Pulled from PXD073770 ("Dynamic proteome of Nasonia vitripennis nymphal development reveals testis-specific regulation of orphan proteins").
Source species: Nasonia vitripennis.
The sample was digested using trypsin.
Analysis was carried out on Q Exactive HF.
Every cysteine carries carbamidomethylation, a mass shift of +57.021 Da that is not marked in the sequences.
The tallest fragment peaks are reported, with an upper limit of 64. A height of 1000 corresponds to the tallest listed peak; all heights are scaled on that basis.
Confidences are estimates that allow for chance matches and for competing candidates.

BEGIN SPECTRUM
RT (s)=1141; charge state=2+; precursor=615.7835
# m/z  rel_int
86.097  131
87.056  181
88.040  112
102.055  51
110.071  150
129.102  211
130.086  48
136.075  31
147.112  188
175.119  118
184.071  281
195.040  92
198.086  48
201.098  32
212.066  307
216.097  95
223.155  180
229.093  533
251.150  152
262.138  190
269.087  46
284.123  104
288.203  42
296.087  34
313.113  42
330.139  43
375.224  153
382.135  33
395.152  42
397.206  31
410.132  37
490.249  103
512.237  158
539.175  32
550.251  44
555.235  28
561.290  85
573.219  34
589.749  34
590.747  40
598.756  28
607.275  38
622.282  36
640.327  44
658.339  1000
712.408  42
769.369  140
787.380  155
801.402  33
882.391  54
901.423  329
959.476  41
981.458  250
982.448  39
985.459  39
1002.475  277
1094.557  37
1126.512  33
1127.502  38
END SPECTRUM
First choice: NNTNEPADLDK
Posterior probability: 0.99
Modifications: none
Monoisotopic mass: 1229.5524 Da
Cleavages seen: 9 of 10
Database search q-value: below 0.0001
Order not fixed by the main ion series: none
Peak labels: 147.112 [y1] | 262.138 [y2] | 375.224 [y3] | 490.249 [y4] | 561.290 [y5] | 658.339 [y6] | 787.380 [y7] | 901.423 [y8] | 1002.475 [y9] | 229.093 [b2] | 330.139 [b3] | 573.219 [b5] | 129.102 [y1-H2O] | 130.086 [y1-NH3] | 640.327 [y6-H2O] | 769.369 [y7-H2O] | 550.251 [y10-NH3++] | 212.066 [b2-NH3] | 313.113 [b3-NH3] | 87.056 [a1] | 201.098 [a2] | 607.275 [prec-NH3++] | 198.086 [int. NT-H2O] | 216.097 [int. NT] | 284.123 [int. PAD] | 397.206 [int. PADL] | 512.237 [int. PADLD] | 86.097 [imm(L/I)] | 88.040 [imm(D)] | 102.055 [imm(E)]